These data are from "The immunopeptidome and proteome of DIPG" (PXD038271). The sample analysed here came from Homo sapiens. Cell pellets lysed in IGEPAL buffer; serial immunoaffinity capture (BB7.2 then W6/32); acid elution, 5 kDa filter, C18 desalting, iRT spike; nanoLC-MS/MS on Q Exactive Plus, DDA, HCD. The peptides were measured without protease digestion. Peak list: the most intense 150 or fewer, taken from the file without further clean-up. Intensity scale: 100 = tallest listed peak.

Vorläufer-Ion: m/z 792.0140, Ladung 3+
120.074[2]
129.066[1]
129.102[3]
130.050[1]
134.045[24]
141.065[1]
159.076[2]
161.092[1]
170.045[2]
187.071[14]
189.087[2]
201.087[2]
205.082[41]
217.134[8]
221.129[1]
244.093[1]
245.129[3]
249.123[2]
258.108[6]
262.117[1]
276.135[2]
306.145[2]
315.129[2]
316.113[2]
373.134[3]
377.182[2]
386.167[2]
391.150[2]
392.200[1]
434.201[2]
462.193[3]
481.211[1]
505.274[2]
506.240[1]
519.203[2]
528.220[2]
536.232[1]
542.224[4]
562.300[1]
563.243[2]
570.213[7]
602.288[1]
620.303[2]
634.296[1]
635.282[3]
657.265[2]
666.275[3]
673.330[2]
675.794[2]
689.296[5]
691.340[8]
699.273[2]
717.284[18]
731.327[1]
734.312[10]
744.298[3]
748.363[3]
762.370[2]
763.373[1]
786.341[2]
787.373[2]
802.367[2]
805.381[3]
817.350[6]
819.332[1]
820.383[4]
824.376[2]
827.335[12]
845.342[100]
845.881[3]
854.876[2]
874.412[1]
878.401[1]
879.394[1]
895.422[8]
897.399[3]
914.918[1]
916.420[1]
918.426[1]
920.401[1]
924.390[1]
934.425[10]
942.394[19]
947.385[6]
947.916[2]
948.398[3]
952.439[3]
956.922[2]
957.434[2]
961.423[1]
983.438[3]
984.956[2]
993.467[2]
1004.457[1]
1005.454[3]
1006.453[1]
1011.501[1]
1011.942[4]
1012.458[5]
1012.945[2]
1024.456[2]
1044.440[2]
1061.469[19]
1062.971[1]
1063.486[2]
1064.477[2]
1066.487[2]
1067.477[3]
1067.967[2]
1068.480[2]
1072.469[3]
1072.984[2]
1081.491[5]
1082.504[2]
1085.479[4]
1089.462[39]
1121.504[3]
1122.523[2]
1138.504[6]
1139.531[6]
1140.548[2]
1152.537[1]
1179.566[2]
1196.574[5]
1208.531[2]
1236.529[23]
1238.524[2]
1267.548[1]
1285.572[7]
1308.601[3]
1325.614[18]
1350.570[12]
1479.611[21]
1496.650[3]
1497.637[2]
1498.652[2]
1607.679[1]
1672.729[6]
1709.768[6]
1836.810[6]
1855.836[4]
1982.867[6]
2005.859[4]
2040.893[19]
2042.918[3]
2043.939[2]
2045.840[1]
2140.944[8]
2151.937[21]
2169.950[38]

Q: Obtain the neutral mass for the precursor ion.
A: The expression (m/z − 1.00728) × 3 evaluates to 2373.020 Da.

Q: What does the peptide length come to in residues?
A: The peptide is 21 residues long.

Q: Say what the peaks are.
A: 134.045 y1 +D, 205.082 y2 +A, 391.150 y4 +GE, 519.203 y6 +GA, 666.275 y7 +F, 895.422 y9 +KT, 1024.456 y10 +E, 1138.504 y11 +N, 1285.572 y12 +F, 189.087 b2 +TS, 570.213 b5 +EDH, 717.284 b6 +F, 845.342 b7 +Q, 942.394 b8 +P, 1089.462 b9 +F, 1236.529 b10 +F, 1350.570 b11 +N, 675.794 b11^2, 1479.611 b12 +E, 854.876 b14^2 +KT, 1855.836 b15 +F, 956.922 b16^2 +G, 2040.893 b18 +AG, 2169.950 b19 +E, 1085.479 b19^2, 187.071 y2-H2O, 316.113 y3-H2O, 373.134 y4-H2O, 878.401 y9-NH3, 1267.548 y12-H2O, 820.383 y15-H2O^2, 699.273 b6-H2O, 827.335 b7-H2O, 924.390 b8-H2O, 536.232 b9-H2O^2, 845.881 b14-H2O^2, 947.916 b16-H2O^2, 983.438 b17-H2O^2, 1011.942 b18-H2O^2, 1012.458 b18-NH3^2, 2151.937 b19-H2O, 161.092 a2, 542.224 a5, 817.350 a7, 1061.469 a9, 1208.531 a10, 786.341 precursor-NH3^3, 129.066 internal GA, 201.087 internal EA, 217.134 internal PF-CO, 221.129 internal TF-CO, 244.093 internal NE, 245.129 internal PF, 249.123 internal TF, 258.108 internal AGE, 262.117 internal FN, 276.135 internal FQ, 306.145 internal TFG, 315.129 internal GAGE, 377.182 internal TFGA, 392.200 internal PFF, 506.240 internal PFFN, 528.220 internal DHFQ, 635.282 internal PFFNE, 763.373 internal PFFNEK

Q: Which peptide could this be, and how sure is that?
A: TSEDHFQPFFNEKTFGAGEAD
ID confidence: near certain, 99%

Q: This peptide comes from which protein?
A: Prothrombin (F2, P00735, Bos taurus), residues 318 to 338.